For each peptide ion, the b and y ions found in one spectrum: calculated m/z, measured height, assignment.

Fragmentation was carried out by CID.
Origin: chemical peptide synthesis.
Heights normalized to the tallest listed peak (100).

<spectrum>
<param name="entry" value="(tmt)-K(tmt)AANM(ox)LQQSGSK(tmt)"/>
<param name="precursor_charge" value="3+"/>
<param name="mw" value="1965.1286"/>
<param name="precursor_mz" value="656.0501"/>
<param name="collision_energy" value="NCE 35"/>
<mz_values>376.276 422.276 463.308 495.794 520.329 552.336 587.428 607.361 616.365 680.395 723.911 735.420 752.421 863.478</mz_values>
<intensity_values>30.0 20.0 20.0 20.0 60.0 30.0 10.0 100.0 60.0 60.0 40.0 40.0 10.0 20.0</intensity_values>
<ann>"y(1)" "b(4)++" "y(2)" "b(5)++" "y(3)" "b(6)++" "b(1)" "y(4)" "b(7)++" "b(8)++" "b(9)++" "y(5)" "b(10)++" "y(6)"</ann>
</spectrum>

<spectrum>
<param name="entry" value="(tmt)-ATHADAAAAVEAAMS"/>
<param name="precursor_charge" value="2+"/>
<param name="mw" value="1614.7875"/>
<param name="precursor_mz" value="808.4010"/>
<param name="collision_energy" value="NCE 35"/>
<mz_values>434.230 469.748 505.267 508.207 539.314 554.801 607.276 610.351 619.322 654.841 690.359 725.378 755.880 796.415 867.452 938.489 1009.526 1077.488 1108.595 1237.637</mz_values>
<intensity_values>5.0 13.0 30.0 1.0 4.0 21.0 2.0 2.0 41.0 100.0 61.0 2.0 13.0 1.0 4.0 5.0 7.0 3.0 7.0 2.0</intensity_values>
<ann>"b(7)++" "b(8)++" "b(9)++" "y(5)" "b(3)" "b(10)++" "y(6)" "b(4)" "b(11)++" "b(12)++" "b(13)++" "b(5)" "b(14)++" "b(6)" "b(7)" "b(8)" "b(9)" "y(12)" "b(10)" "b(11)"</ann>
</spectrum>

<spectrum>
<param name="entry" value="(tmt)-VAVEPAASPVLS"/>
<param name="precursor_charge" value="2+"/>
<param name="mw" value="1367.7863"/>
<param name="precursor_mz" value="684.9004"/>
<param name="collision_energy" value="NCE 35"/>
<mz_values>415.255 499.344 502.287 573.324 628.387 741.414 796.477 867.514 870.457 954.546 1150.667</mz_values>
<intensity_values>40.0 8.6 34.3 5.7 42.9 17.1 14.3 71.4 5.7 100.0 17.1</intensity_values>
<ann>"y(4)" "b(3)" "y(5)" "y(6)" "b(4)" "y(8)" "b(6)" "b(7)" "y(9)" "b(8)" "b(10)"</ann>
</spectrum>

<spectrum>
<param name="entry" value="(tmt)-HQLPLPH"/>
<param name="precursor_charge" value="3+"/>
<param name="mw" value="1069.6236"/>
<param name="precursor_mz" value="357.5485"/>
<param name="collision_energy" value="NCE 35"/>
<mz_values>156.077 184.118 232.137 248.147 253.130 288.679 304.690 353.216 366.214 367.229 409.758 458.284 463.266 495.288 576.350 608.372</mz_values>
<intensity_values>4.0 1.0 18.0 52.0 20.0 1.0 100.0 1.0 1.0 13.0 10.0 5.0 63.0 18.0 2.0 6.0</intensity_values>
<ann>"y(1)" "b(1)++" "y(4)++" "b(2)++" "y(2)" "y(5)++" "b(3)++" "b(4)++" "y(3)" "b(1)" "b(5)++" "b(6)++" "y(4)" "b(2)" "y(5)" "b(3)"</ann>
</spectrum>

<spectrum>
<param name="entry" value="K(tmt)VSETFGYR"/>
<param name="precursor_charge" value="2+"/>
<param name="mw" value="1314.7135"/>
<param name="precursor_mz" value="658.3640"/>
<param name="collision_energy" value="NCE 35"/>
<mz_values>271.640 322.164 337.208 338.182 386.685 387.732 395.204 430.201 457.334 479.735 489.777 542.272 544.366 571.308 643.320 673.408 772.362 774.456 859.394 921.524 958.463 978.546 1141.609</mz_values>
<intensity_values>4.1 2.7 5.4 2.7 2.7 4.1 6.8 6.8 27.0 1.4 6.8 13.5 24.3 6.8 100.0 62.2 4.1 24.3 27.0 35.1 4.1 37.8 43.2</intensity_values>
<ann>"y(4)++" "y(5)++" "b(4)++" "y(2)" "y(6)++" "b(5)++" "y(3)" "y(7)++" "b(2)" "y(8)++" "b(7)++" "y(4)" "b(3)" "b(8)++" "y(5)" "b(4)" "y(6)" "b(5)" "y(7)" "b(6)" "y(8)" "b(7)" "b(8)"</ann>
</spectrum>

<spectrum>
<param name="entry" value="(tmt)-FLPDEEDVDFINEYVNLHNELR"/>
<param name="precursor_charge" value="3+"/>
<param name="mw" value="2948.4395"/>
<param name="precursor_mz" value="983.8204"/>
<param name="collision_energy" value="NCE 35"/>
<mz_values>288.203 334.677 377.239 391.219 417.246 448.241 490.323 497.775 531.289 579.307 643.828 668.347 700.849 702.402 757.392 781.432 830.926 831.445 888.439 895.474 937.973 960.488 994.543 995.487 1060.008 1075.515 1157.606 1174.583 1182.043 1210.086 1267.108 1286.649 1289.610 1331.629 1388.171 1400.692 1436.678 1513.776 1549.762 1660.844 1663.805 1775.871 1792.848 1955.911</mz_values>
<intensity_values>8.2 1.4 21.9 1.4 8.2 11.0 58.9 6.8 38.4 13.7 8.2 86.3 13.7 31.5 13.7 46.6 41.1 50.7 39.7 100.0 30.1 38.4 45.2 30.1 4.1 74.0 46.6 42.5 5.5 38.4 8.2 30.1 84.9 43.8 28.8 64.4 38.4 13.7 31.5 4.1 8.2 5.5 12.3 4.1</intensity_values>
<ann>"y(2)" "y(5)++" "b(1)" "y(6)++" "y(3)" "y(7)++" "b(2)" "y(8)++" "y(4)" "y(9)++" "y(10)++" "y(5)" "y(11)++" "b(4)" "y(12)++" "y(6)" "y(13)++" "b(5)" "y(14)++" "y(7)" "y(15)++" "b(6)" "y(8)" "y(16)++" "y(17)++" "b(7)" "y(9)" "b(8)" "y(19)++" "b(18)++" "b(19)++" "y(10)" "b(9)" "b(20)++" "b(21)++" "y(11)" "b(10)" "y(12)" "b(11)" "y(13)" "b(12)" "y(14)" "b(13)" "b(14)"</ann>
</spectrum>

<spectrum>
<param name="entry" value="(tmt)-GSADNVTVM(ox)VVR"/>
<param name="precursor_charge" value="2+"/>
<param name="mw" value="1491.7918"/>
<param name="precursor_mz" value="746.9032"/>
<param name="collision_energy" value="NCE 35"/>
<mz_values>274.187 287.192 373.256 374.224 445.261 520.291 560.288 619.360 674.331 720.407 773.399 819.476 874.447 933.519 973.515 1048.546 1119.583 1120.551 1206.615 1219.619 1318.687</mz_values>
<intensity_values>1.0 3.0 2.0 5.0 4.0 4.0 100.0 2.0 8.0 6.0 12.0 2.0 6.0 54.0 11.0 4.0 5.0 5.0 2.0 2.0 14.0</intensity_values>
<ann>"y(2)" "b(1)" "y(3)" "b(2)" "b(3)" "y(4)" "b(4)" "y(5)" "b(5)" "y(6)" "b(6)" "y(7)" "b(7)" "y(8)" "b(8)" "y(9)" "y(10)" "b(9)" "y(11)" "b(10)" "b(11)"</ann>
</spectrum>

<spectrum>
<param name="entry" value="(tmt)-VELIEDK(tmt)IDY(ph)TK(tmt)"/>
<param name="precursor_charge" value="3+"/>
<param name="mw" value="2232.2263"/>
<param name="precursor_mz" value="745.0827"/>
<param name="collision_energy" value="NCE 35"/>
<mz_values>329.239 360.680 376.276 418.194 458.281 474.736 477.323 571.365 643.392 653.365 684.449 699.934 710.878 720.353 757.448 775.399 813.492 831.941 835.380 878.962 888.483 928.519 929.486 948.464 953.005 1285.777</mz_values>
<intensity_values>15.0 4.0 47.0 2.0 24.0 6.0 11.0 20.0 40.0 85.0 12.0 74.0 24.0 68.0 100.0 6.0 19.0 16.0 31.0 5.0 21.0 82.0 41.0 17.0 11.0 2.0</intensity_values>
<ann>"b(1)" "y(3)++" "y(1)" "y(4)++" "b(2)" "y(5)++" "y(2)" "b(3)" "b(7)++" "y(6)++" "b(4)" "b(8)++" "y(7)++" "y(3)" "b(9)++" "y(8)++" "b(5)" "y(9)++" "y(4)" "b(10)++" "y(10)++" "b(6)" "b(11)++" "y(5)" "y(11)++" "b(7)"</ann>
</spectrum>

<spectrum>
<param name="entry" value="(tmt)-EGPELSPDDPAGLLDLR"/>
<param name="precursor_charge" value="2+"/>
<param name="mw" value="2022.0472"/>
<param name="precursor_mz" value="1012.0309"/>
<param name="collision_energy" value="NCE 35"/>
<mz_values>288.203 359.213 416.234 642.330 686.420 755.414 842.446 854.509 969.536 1054.525 1169.552 1181.616 1268.648 1337.642 1381.732 1507.748 1607.828 1664.849 1735.859</mz_values>
<intensity_values>4.0 3.0 2.0 10.0 1.0 10.0 11.0 100.0 13.0 19.0 79.0 6.0 5.0 1.0 3.0 1.0 1.0 2.0 10.0</intensity_values>
<ann>"y(2)" "b(1)" "b(2)" "b(4)" "y(6)" "b(5)" "b(6)" "y(8)" "y(9)" "b(8)" "b(9)" "y(11)" "y(12)" "b(11)" "y(13)" "b(13)" "y(15)" "y(16)" "b(15)"</ann>
</spectrum>

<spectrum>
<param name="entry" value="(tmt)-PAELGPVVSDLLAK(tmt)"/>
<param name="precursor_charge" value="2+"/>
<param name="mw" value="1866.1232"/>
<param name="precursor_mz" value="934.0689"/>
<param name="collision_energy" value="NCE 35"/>
<mz_values>327.223 376.276 398.260 447.313 487.808 527.303 537.342 560.397 585.868 614.379 640.387 670.921 673.481 697.408 735.442 770.961 788.508 794.461 875.540 893.529 974.608 992.598 1073.677 1079.630 1170.729 1194.657 1227.751 1307.741 1340.835 1420.825 1469.878 1491.862 1540.915</mz_values>
<intensity_values>1.0 25.0 22.0 29.0 2.0 96.0 2.0 17.0 3.0 2.0 57.0 3.0 74.0 62.0 4.0 11.0 18.0 7.0 43.0 51.0 22.0 28.0 7.0 14.0 64.0 71.0 100.0 18.0 47.0 26.0 11.0 19.0 4.0</intensity_values>
<ann>"b(1)" "y(1)" "b(2)" "y(2)" "y(7)++" "b(3)" "y(8)++" "y(3)" "y(9)++" "y(10)++" "b(4)" "y(11)++" "y(4)" "b(5)" "y(12)++" "y(13)++" "y(5)" "b(6)" "y(6)" "b(7)" "y(7)" "b(8)" "y(8)" "b(9)" "y(9)" "b(10)" "y(10)" "b(11)" "y(11)" "b(12)" "y(12)" "b(13)" "y(13)"</ann>
</spectrum>

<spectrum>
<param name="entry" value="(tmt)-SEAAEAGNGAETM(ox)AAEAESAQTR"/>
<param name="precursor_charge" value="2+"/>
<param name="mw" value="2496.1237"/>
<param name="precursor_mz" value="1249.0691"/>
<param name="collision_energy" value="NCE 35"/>
<mz_values>446.245 475.262 517.282 562.294 588.319 691.337 717.362 762.374 788.399 845.420 891.417 959.463 962.454 1016.485 1033.491 1087.522 1090.972 1180.526 1281.574 1317.612 1410.617 1464.647 1481.654 1535.685 1538.675 1606.722 1652.718 1709.740 1735.764 1780.777 1806.801 1909.819 1935.844 1980.856</mz_values>
<intensity_values>26.3 5.3 26.3 47.4 36.8 10.5 100.0 89.5 57.9 21.1 36.8 42.1 36.8 21.1 31.6 42.1 15.8 15.8 36.8 21.1 26.3 15.8 15.8 15.8 31.6 15.8 15.8 57.9 47.4 47.4 15.8 21.1 31.6 10.5</intensity_values>
<ann>"b(2)" "y(4)" "b(3)" "y(5)" "b(4)" "y(6)" "b(5)" "y(7)" "b(6)" "b(7)" "y(8)" "b(8)" "y(9)" "b(9)" "y(10)" "b(10)" "y(22)++" "y(11)" "y(12)" "b(12)" "y(13)" "b(13)" "y(14)" "b(14)" "y(15)" "b(15)" "y(16)" "y(17)" "b(16)" "y(18)" "b(17)" "y(19)" "b(18)" "y(20)"</ann>
</spectrum>

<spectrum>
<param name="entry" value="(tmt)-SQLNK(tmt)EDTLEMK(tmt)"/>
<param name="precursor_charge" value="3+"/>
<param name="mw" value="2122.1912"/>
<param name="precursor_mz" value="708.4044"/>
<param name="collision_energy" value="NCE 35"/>
<mz_values>317.202 376.276 445.261 507.316 515.326 558.345 579.848 636.359 637.361 672.388 687.885 726.413 744.427 749.443 783.434 808.948 839.976 850.491 874.469 904.005 965.518 1094.560</mz_values>
<intensity_values>2.0 12.0 4.0 12.0 5.0 4.0 8.0 12.0 100.0 3.0 10.0 4.0 9.0 5.0 7.0 21.0 5.0 32.0 7.0 4.0 6.0 2.0</intensity_values>
<ann>"b(1)" "y(1)" "b(2)" "y(2)" "b(5)++" "b(3)" "b(6)++" "y(3)" "b(7)++" "b(4)" "b(8)++" "y(8)++" "b(9)++" "y(4)" "y(9)++" "b(10)++" "y(10)++" "y(5)" "b(11)++" "y(11)++" "y(6)" "y(7)"</ann>
</spectrum>

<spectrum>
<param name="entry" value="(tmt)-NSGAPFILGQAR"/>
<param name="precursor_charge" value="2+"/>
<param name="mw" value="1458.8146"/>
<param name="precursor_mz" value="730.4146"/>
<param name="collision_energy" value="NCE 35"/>
<mz_values>246.156 344.213 374.215 431.236 486.785 488.267 515.296 544.320 559.304 656.357 657.404 803.425 804.473 901.525 916.509 972.562 1029.584 1086.615 1116.616 1214.673 1285.710</mz_values>
<intensity_values>3.0 21.0 2.0 31.0 2.0 34.0 5.0 14.0 81.0 5.0 8.0 36.0 19.0 100.0 47.0 15.0 69.0 8.0 34.0 10.0 15.0</intensity_values>
<ann>"y(2)" "b(1)" "y(3)" "y(4)" "y(9)++" "b(3)" "y(10)++" "y(5)" "b(4)" "b(5)" "y(6)" "b(6)" "y(7)" "y(8)" "b(7)" "y(9)" "y(10)" "b(9)" "y(11)" "b(10)" "b(11)"</ann>
</spectrum>